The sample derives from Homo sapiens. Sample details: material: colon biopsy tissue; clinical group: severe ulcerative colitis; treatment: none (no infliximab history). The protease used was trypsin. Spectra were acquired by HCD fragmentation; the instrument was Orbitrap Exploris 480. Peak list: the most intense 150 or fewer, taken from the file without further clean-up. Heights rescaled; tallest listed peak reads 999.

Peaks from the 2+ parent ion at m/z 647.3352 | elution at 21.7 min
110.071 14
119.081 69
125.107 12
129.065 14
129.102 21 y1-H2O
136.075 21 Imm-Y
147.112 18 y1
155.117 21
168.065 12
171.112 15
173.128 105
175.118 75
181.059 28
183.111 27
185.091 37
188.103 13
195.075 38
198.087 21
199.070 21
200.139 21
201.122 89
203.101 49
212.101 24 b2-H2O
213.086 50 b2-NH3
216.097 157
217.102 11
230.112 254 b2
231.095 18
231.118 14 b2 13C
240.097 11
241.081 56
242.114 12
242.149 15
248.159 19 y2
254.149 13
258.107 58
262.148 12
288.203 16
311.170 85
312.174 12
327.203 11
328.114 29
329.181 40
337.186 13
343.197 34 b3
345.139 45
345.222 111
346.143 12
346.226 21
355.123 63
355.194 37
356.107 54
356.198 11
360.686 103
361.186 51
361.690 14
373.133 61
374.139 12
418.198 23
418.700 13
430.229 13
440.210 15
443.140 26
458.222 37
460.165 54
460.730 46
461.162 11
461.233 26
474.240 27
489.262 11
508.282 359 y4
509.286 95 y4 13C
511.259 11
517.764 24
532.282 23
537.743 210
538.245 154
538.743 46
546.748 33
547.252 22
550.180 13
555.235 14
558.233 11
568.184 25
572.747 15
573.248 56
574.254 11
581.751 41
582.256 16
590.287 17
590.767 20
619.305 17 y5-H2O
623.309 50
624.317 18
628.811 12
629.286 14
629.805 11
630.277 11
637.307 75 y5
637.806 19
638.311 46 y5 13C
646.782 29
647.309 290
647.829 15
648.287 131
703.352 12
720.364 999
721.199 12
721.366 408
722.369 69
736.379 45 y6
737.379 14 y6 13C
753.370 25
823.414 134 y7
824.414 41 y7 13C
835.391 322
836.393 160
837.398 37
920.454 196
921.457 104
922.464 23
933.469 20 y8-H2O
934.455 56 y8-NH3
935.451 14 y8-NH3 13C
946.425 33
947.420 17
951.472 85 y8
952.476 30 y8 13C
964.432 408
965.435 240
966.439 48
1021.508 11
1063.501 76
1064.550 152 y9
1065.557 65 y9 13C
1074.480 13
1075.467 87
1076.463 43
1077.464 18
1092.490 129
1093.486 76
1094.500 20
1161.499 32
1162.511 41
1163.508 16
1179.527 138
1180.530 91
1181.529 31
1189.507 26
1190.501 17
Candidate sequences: {"TQIQSVEPYTK": "very strong, 99%"}
Mods: none; Elemental formula: C57H92N14O20; Error: -4.2 ppm; Matched intensity: 19%; Cleavages seen: 8 of 10; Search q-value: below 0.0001; Protein match: Signal transducer and activator of transcription 3 (STAT3, P40763); Location: 632-642; Precursor neutral mass: 1292.656 Da; Stretches of unproven order: T1-Q2, P8-Y9
Apparently also in the isolation window: LSQEDPDYGIR (2+, m/z 646.80): y1 (175.12), b2 (201.12), y2 (288.20), b3 (329.18), y3 (345.22), b4 (458.22), b5 (573.25), y5 (623.31), y6 (720.36), y7 (835.39), y8 (964.43), y9 (1092.49), y10 (1179.53)